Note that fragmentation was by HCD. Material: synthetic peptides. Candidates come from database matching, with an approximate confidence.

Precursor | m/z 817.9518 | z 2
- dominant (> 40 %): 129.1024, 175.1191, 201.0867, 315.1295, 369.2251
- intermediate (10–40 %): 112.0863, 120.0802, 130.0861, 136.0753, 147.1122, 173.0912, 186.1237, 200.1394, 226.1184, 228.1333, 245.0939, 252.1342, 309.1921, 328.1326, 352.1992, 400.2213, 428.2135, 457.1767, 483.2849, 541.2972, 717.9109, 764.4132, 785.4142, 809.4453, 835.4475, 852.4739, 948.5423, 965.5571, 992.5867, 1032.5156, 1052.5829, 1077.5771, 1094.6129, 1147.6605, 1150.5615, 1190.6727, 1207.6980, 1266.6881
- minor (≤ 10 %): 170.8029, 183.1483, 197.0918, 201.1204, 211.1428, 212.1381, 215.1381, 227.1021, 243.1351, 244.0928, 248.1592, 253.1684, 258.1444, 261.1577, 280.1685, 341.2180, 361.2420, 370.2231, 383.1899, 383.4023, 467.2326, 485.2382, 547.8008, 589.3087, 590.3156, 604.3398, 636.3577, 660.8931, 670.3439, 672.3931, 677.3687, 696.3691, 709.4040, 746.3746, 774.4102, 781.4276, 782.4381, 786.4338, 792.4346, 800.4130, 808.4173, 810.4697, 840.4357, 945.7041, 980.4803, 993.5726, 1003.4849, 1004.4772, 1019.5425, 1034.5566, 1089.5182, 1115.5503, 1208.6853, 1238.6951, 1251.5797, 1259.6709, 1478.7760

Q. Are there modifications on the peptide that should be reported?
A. No modification to report.

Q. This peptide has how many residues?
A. 14 residues in total.

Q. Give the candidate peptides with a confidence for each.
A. AENIIEIAQQRPPR (very high, 99%)

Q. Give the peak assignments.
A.
315.1295  b3
369.2251  y3
201.0867  b2
175.1191  y1
1077.5771  y9-17
428.2135  b4
835.4475  y7-17
400.2213  a4
1190.6727  y10-17
200.1394  internal NI-28
717.9109  y12^2+
809.4453  parent-17^2+
483.2849  y8^2+
948.5423  y8-17
1094.6129  y9
852.4739  y7
352.1992  y3-17
228.1333  internal NI
1266.6881  b11
1207.6980  y10
112.0863  immonium R-17
764.4132  y6-17
173.0912  a2
541.2972  b5
965.5571  y8
244.0928  internal EN
604.3398  y10^2+
636.3577  y5-17
243.1351  internal IE
341.2180  internal NII
660.8931  y11^2+
670.3439  b6
782.4381  y13^2+
709.4040  y12-17^2+
215.1381  internal IE-28
547.8008  y9^2+
781.4276  y6